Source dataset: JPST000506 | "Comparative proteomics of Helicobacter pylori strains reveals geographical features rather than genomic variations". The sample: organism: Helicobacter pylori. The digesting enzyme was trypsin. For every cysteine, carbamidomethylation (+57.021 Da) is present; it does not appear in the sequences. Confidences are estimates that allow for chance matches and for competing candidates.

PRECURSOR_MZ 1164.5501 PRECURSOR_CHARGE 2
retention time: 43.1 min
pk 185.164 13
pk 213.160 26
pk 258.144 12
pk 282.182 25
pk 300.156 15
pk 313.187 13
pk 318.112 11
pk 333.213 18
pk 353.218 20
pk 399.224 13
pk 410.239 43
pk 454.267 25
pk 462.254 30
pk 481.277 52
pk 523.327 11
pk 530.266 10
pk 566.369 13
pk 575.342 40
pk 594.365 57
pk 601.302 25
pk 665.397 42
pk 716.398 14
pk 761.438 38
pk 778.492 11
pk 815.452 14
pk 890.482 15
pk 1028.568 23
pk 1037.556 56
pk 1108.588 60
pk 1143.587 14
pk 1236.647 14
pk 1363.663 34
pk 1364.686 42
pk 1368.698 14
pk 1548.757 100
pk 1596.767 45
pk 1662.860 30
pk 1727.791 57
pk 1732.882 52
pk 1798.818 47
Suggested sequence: VLADMAMNDMQAFESVLESVK
Reliability: almost certain, 99%
Theoretical neutral mass: 2327.0847 Da
Precursor mass error: +0.4 ppm
Share of listed intensity explained: 45%
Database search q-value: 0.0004
Protein match: Large ribosomal subunit protein bL20 (rplT, A0A0L0Q7E5)
Position in protein: 93-113
Neutral mass: 2327.086 Da
Stretches of unproven order: V1-L2, A3-D4, N8-M10, S15-V16, S19-K21
Peaks accounted for: 185.164 a2, 213.160 b2, 300.156 int(LAD), 318.112 int(ADM), 333.213 y3, 399.224 b4, 462.254 y4, 530.266 b5, 575.342 y5, 601.302 b6, 761.438 y7, 890.482 y8, 1037.556 y9, 1108.588 y10, 1236.647 y11, 1596.767 y14, 1727.791 y15, 1798.818 y16
Probable co-eluting peptide: APLAQIAINAGYDGGVVVNEVQK/2 at m/z 1163.62, with 282.182 b3, 353.218 b4, 481.277 b5, 594.365 b6, 665.397 b7, 716.398 y6, 1028.568 y10, 1548.757 y15, 1732.882 y17